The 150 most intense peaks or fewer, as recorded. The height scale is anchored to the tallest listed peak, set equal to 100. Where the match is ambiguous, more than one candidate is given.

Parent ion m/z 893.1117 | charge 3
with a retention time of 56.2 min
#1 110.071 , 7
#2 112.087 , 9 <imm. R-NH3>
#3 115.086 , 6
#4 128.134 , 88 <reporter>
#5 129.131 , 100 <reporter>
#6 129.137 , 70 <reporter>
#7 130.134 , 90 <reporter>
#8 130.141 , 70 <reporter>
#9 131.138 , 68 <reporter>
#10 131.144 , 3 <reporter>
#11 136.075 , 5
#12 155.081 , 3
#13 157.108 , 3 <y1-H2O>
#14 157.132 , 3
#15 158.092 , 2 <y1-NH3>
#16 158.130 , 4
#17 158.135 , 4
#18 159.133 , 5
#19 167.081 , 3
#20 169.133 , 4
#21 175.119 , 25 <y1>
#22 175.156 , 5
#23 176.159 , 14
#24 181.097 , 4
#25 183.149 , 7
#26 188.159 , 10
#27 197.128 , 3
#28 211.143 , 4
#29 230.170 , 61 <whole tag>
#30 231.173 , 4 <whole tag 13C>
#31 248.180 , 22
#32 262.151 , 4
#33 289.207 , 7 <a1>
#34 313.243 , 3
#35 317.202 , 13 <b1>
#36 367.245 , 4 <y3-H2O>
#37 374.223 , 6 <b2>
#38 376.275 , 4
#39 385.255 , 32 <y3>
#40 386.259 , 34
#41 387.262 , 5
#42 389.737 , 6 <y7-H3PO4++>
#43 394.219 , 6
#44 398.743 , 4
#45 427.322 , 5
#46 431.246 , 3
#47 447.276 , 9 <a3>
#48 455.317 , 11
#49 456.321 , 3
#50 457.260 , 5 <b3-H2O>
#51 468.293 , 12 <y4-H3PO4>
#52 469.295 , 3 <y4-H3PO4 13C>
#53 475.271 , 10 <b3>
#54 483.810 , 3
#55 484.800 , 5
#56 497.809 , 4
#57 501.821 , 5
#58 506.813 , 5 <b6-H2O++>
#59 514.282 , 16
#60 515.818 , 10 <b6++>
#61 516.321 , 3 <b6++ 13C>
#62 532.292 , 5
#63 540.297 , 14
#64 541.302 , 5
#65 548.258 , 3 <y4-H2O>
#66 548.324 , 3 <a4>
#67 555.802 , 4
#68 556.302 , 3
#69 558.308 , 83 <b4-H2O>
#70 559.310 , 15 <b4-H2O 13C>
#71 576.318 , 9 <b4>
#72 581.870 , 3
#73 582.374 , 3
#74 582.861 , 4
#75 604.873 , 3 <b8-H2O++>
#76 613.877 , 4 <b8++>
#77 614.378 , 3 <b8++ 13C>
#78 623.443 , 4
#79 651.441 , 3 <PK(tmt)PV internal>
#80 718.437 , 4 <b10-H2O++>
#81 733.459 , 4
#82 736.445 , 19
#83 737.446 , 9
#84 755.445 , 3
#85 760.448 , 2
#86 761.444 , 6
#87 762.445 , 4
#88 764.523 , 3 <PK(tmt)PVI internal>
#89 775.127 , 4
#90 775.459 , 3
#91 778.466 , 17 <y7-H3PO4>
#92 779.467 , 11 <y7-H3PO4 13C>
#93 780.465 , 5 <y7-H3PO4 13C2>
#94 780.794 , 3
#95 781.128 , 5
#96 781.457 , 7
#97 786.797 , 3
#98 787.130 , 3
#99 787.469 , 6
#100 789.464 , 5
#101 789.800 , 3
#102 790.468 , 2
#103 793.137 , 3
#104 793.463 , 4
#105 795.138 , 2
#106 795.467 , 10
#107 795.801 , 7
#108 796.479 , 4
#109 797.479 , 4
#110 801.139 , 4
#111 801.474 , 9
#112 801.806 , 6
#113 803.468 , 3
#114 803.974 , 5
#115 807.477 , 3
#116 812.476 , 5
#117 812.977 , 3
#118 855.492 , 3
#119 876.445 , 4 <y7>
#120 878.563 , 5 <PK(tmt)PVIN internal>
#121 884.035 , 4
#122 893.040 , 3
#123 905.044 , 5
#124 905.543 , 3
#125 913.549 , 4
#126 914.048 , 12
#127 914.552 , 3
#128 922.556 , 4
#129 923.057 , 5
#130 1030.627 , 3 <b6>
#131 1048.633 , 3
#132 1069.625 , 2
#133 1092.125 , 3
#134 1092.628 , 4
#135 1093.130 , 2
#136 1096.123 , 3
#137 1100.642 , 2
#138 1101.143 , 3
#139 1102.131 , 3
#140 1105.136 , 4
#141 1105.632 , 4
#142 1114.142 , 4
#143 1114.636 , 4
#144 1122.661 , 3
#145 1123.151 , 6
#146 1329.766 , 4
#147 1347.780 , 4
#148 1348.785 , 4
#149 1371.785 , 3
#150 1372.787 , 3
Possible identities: {"(tmt)-SGTTPK(tmt)PVINS(ph)T(ph)PGRT(ph)PLR": 0.85, "other": 0.15}
Elemental formula: C101[13C]8H190N29[15N]2O40P3; Error: -2.8 ppm; Bonds covered: 9 of 18; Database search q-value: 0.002; Protein's organism: Homo sapiens; Residues the ladder does not order: P5-K6, P7-V8, I9-T12, P13-T16, P17-L18

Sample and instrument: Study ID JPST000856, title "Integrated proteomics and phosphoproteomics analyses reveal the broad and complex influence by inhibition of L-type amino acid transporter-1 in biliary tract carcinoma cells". The biological source of the sample is Homo sapiens. Sample conditions: strain: KKU-213; material: biliary tract cancer cells; extract: IMAC phosphopeptide enrichment. Peptides were produced with trypsin as the protease. What were the spectra measured on? Q Exactive.